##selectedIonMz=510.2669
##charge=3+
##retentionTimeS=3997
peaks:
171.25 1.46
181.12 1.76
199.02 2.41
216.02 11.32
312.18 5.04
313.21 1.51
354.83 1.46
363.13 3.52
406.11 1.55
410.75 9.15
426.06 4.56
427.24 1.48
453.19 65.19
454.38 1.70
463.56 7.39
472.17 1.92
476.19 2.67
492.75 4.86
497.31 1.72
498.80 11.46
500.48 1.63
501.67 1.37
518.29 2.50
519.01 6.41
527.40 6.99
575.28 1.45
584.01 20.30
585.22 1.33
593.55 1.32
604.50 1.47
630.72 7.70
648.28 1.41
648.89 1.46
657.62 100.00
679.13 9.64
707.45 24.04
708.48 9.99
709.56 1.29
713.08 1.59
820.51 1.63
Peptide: SQFLQN[Deamidated]GQHILSR
Probability correct: 80%
Also possible: SQFLQNGQ[Deamidated]HILSR - 5%
The doubt is over which residue is modified.
Protein: Leucine dehydrogenase (HNR31_000140, A0A7V9Z3N7); Organism: Thermaerobacillus caldiproteolyticus; Measured neutral mass: 1527.779 Da
Fragment matches for the first candidate: {"y8^2": 463.56, "y9^2 +Q": 527.40, "y10^2 +L": 584.01, "y11^2 +F": 657.62, "b2 +SQ": 216.02, "b3 +F": 363.13, "b4 +L": 476.19, "b8^2": 453.19, "y9-H2O^2": 518.29, "b2-NH3": 199.02}

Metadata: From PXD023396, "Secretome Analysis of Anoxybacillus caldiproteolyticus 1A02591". The sample material stems from Thermaerobacillus caldiproteolyticus. Recorded for this sample: strain: 1A02591; material: culture supernatant (secretome); medium: casein medium (0.3% casein, 0.2% yeast extract, artificial seawater, pH 7.5); time: 12 h growth at 55°C; extract: TCA/acetone precipitated proteins, trypsin digest; genome: JAEILW000000000. Protein cleavage by trypsin. The instrument in this experiment was LTQ Orbitrap Elite; ions were fragmented by CID. MS2 resolution: low (0.5 m/z tolerance).